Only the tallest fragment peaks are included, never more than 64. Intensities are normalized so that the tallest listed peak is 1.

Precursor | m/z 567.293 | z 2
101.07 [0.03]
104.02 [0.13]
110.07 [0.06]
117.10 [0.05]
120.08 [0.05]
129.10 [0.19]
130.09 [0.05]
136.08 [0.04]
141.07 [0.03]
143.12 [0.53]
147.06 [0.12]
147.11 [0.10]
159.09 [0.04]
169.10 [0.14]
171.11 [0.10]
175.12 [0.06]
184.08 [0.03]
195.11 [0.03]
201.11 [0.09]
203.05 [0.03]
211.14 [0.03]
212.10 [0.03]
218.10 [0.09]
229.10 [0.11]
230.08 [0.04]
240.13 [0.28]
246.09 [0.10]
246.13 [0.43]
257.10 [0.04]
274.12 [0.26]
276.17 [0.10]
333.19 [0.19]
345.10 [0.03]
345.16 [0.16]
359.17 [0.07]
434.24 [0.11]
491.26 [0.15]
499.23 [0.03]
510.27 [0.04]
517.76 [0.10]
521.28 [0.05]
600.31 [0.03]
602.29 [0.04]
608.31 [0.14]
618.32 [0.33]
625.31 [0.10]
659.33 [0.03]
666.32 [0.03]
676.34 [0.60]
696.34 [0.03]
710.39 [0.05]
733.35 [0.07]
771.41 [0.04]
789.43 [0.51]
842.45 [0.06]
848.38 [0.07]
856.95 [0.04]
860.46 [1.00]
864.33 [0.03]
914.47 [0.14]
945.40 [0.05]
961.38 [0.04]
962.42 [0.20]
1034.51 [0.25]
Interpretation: VC[Propionamide]ALGQGTWK
How sure: high, 90%
Modified residues: propionamide on C2 | Chemical formula: C50H80N14O14S | Theoretical neutral mass: 1132.5699 Da | Residues whose order the peaks leave open: G5-Q6
Peak annotations:
101.07: immonium Q
129.10: y1-H2O
130.09: y1-NH3
143.12: int. LG-CO
147.11: y1
159.09: immonium W
171.11: int. LG
218.10: int. C[Propionamide]A-CO
246.09: int. C[Propionamide]A
246.13: a2
274.12: b2
333.19: y2
345.16: b3
359.17: int. C[Propionamide]AL
434.24: y3
491.26: y4
517.76: y9++
602.29: y5-NH3
625.31: b6-H2O
676.34: y6
771.41: y7-H2O
789.43: y7
842.45: y8-H2O
860.46: y8
1034.51: y9

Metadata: Derived from Akkermansia muciniphila ATCC BAA-835. Sample details: strain: MucT (ATCC BAA-835); material: cells; medium: basal medium; treatment: vehicle control; time: 21 h. Enzyme: trypsin. Run on Orbitrap Exploris 480, fragmented with HCD.